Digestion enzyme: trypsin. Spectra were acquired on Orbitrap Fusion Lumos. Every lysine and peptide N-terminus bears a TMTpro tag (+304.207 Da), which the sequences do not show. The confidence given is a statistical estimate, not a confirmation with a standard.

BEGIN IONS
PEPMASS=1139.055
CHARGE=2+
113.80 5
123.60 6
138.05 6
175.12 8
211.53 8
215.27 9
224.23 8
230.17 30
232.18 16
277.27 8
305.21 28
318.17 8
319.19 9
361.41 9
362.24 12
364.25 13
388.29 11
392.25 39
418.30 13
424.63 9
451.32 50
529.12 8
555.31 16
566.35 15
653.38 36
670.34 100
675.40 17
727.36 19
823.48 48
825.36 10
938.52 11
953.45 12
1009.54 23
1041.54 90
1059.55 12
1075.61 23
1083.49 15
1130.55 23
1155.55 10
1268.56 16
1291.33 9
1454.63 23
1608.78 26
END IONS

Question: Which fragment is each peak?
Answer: 451.32 -> y1+ +K; 566.35 -> y2+ +D; 653.38 -> y3+ +S; 823.48 -> y5+ +GL; 938.52 -> y6+ +D; 1009.54 -> y7+ +A; 392.25 -> b1+ +S; 555.31 -> b2+ +Y; 670.34 -> b3+ +D; 727.36 -> b4+ +G; 953.45 -> b6+ +PE; 1268.56 -> b9+ +EAD; 1454.63 -> b11+ +AD; 364.25 -> a1+; 1130.55 -> precursor-NH3++; 305.21 -> cleaved tag

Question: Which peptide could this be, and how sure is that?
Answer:
#1 SYDGPEEADADGLSDK, probability 99%

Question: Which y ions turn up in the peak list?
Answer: y1, y2, y3, y5, y6 and y7.

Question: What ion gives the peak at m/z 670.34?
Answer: The ion observed at m/z 670.34 is b3+. It represents the first 3 residues (SYD), charge 1+.

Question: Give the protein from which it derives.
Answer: Partitioning defective 3 homolog B (Pard3b, Q9CSB4), residues 788 to 803.

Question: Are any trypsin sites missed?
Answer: No site was missed.